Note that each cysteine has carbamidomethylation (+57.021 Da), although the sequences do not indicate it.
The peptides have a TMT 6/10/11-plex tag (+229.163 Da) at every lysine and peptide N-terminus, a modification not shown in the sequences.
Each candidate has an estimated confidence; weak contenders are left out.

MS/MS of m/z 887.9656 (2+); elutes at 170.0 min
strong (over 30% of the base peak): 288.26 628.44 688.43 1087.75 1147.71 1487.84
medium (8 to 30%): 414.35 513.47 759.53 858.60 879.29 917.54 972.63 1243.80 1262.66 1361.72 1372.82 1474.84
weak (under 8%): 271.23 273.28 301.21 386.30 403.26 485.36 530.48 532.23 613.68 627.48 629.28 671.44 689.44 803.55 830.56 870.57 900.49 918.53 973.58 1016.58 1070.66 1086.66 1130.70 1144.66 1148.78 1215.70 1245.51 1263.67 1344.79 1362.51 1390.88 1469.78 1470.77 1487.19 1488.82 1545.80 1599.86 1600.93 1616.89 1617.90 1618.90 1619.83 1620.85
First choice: ALVDMVNDGVEDLR (confidence 0.99)
Modified residues: only the fixed ones
Precursor mass error: +1.8 ppm
Explained intensity: 91%
Backbone bonds with an ion: 13 of 13
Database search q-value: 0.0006
Protein: Glutathione S-transferase P (GSTP1, P09211)
Peptide ends: one end was not made by the enzyme
Identified fragments: 288.26 y2, 403.26 y3, 688.43 y6, 803.55 y7, 917.54 y8, 1016.58 y9, 1147.71 y10, 1262.66 y11, 1361.72 y12, 1474.84 y13, 301.21 b1, 414.35 b2, 513.47 b3, 628.44 b4, 759.53 b5, 858.60 b6, 972.63 b7, 1087.75 b8, 1144.66 b9, 1243.80 b10, 1372.82 b11, 1487.84 b12, 1600.93 b13, 1070.66 b8-NH3, 1469.78 b12-H2O, 1470.77 b12-NH3, 273.28 a1, 485.36 a3, 879.29 prec-H2O^2+, 629.28 b4 13C, 689.44 y6 13C, 918.53 y8 13C, 973.58 b7 13C, 1148.78 y10 13C, 1263.67 y11 13C, 1488.82 b12 13C

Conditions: Taxon: Homo sapiens. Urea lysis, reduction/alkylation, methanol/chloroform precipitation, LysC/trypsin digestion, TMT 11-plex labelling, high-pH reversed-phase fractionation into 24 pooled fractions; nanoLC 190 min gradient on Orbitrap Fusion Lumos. Experimental condition: run type: fraction series; strain: Jurkat; material: cells; health: T-cell acute lymphoblastic leukemia cell line; time: 4 hours; tmt channels: vehicle (DMSO) x3, ALV1 1 µM, ALV2 1 µM; fraction: 19. The peptides come from proteins digested with trypsin. Tandem mass spectra were obtained on Orbitrap Fusion Lumos by means of CID fragmentation. The fragment scans are low resolution (about ±0.5 m/z).